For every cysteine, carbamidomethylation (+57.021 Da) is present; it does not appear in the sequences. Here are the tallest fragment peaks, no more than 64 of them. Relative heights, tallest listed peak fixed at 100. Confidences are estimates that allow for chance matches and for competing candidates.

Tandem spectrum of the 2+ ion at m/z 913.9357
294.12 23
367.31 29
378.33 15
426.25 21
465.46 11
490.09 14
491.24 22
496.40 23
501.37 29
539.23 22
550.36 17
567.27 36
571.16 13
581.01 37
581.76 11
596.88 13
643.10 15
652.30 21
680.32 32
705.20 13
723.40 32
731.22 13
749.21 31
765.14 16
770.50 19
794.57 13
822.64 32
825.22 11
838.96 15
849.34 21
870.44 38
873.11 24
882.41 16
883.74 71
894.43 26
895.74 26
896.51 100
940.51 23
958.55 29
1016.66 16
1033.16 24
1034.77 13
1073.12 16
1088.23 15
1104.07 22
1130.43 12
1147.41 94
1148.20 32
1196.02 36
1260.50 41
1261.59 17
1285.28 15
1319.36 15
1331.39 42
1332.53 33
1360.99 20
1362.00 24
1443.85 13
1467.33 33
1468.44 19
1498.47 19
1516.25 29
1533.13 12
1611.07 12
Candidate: [+26.0157]-LNLEAINYM[+15.9949]AADGDFK
Estimated confidence: 0.85
Other possibilities: none of these, probability 0.15
Precursor error: +0.7 ppm | Share of listed intensity explained: 39% | Bond coverage: 9 of 15 | From protein: Galectin-1 (LGALS1, P09382)
Peak labels:
y2 294.12
b3 367.31
b4 496.40
a5 539.23
b5-NH3 550.36
b5 567.27
y5 581.01
y6 or a6 652.30
b6 680.32
y7-H2O 705.20
y7 723.40
b7 794.57
y8 870.44
b8-NH3 940.51
y9 1033.16
y10-NH3 1130.43
y10 1147.41
y11 1260.50
y11 isotope 1261.59
y12 1331.39
y12 isotope 1332.53

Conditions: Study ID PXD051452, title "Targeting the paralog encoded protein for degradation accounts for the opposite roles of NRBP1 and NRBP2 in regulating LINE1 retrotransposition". The sample under study is from Homo sapiens. The digesting enzyme was trypsin. Fragments were measured at unit resolution, so match them within 0.5 m/z.